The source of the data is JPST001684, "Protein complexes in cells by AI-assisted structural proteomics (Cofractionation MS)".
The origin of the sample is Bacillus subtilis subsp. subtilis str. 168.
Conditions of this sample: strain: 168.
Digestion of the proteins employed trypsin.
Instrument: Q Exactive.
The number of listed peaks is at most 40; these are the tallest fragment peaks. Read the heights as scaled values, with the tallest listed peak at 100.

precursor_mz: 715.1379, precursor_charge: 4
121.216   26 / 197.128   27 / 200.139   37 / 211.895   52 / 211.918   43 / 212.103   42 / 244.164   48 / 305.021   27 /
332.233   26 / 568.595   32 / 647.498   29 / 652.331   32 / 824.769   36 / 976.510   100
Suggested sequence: KDEGLLLDTSIRENIALPNLSSFSPK (0.60)
Peak labels: 244.164 is y2+; 652.331 is y6+; 976.510 is y9+